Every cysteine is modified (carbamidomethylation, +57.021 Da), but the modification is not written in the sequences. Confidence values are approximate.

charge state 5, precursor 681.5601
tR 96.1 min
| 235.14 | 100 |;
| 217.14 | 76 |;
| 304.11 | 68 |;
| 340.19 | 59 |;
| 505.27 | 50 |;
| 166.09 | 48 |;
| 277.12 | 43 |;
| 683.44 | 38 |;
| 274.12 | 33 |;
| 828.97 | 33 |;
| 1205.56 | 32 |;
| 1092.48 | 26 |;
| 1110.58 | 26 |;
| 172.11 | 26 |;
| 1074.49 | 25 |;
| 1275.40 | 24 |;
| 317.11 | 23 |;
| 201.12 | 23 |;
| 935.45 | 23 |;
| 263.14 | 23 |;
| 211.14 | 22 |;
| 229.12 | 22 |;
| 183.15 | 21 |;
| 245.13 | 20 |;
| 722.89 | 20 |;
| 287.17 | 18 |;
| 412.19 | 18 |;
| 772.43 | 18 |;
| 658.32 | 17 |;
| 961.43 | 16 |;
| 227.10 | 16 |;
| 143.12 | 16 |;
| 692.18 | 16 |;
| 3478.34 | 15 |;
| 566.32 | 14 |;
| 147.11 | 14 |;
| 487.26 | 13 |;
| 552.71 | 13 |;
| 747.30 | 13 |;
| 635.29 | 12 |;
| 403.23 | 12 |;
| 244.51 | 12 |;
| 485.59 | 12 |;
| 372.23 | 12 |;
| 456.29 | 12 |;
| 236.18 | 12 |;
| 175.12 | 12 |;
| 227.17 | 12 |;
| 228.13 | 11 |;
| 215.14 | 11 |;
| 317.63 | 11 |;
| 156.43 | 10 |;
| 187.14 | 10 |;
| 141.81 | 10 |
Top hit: MLEGPHYYTILDSGGIIVAIEHSSHPINVIK (prob. 0.90)
Theoretical neutral mass: 3402.7646 Da
Share of listed intensity explained: 26%
Backbone bonds with an ion: 9 of 30
Source protein: Sortilin (SORT1, A0A3Q1MFM8)
Location: 563-593
Precursor neutral mass: 3402.764 Da
Residues the ladder does not order: M1-L2, E3-T9, L11-I16, A19-E21, H22-H25, P26-I30
Peak assignments:
y1 147.11
a2 217.14
int. GGI 228.13
b2 245.13
int. DSGG 317.11
y4-NH3 456.29
y10++ 566.32
y6 683.44
y13++ 722.89
y14++ 772.43
y15++ 828.97
b9 1092.48
b10 1205.56

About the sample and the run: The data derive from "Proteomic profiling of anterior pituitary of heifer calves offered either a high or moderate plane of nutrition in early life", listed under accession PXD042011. Taxon: Bos taurus. The digesting enzyme was trypsin. Peptides were fragmented with HCD and the spectra were recorded on Q Exactive HF.